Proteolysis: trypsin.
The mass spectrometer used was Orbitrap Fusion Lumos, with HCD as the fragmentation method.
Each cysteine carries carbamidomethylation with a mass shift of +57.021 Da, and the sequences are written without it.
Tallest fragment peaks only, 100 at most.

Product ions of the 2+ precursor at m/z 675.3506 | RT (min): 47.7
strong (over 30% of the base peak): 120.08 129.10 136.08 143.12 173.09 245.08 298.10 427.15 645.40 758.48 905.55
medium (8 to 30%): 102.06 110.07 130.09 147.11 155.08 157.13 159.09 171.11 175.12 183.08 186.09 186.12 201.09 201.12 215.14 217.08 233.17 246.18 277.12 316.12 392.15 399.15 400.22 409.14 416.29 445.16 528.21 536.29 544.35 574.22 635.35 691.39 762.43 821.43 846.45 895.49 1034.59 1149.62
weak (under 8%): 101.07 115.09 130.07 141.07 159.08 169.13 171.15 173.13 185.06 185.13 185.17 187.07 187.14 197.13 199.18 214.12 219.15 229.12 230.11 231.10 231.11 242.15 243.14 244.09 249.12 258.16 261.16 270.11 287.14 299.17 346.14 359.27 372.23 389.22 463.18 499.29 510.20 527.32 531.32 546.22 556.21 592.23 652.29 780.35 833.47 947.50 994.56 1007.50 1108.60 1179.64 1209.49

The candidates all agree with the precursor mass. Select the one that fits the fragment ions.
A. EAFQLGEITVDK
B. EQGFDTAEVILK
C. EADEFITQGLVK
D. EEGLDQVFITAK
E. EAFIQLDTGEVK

Final answer: C, EADEFITQGLVK.

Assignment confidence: 99%
Annotated peaks: 101.07: imm(Q), 102.06: a1, 120.08: imm(F), 129.10: y1-H2O, 130.09: y1-NH3, 143.12: internal GL-CO, 147.11: y1, 159.08: internal AD-CO, 171.11: internal GL, 173.09: a2, 183.08: b2-H2O, 186.09: internal QG, 187.07: internal AD, 187.14: internal IT-CO, 197.13: internal IT-H2O, 201.09: b2, 215.14: internal IT, 217.08: internal DE-CO, 230.11: internal TQ, 233.17: internal FI-CO, 245.08: internal DE, 246.18: y2, 249.12: internal EF-CO, 261.16: internal FI, 277.12: internal EF, 287.14: internal TQG, 298.10: b3-H2O, 299.17: internal QGL, 316.12: b3, 359.27: y3, 392.15: internal DEF, 400.22: internal ITQG, 416.29: y4, 427.15: b4-H2O, 445.16: b4, 463.18: internal ADEF, 527.32: y5-NH3, 544.35: y5, 574.22: b5-H2O, 592.23: b5, 645.40: y6, 758.48: y7, 905.55: y8, 1034.59: y9, 1149.62: y10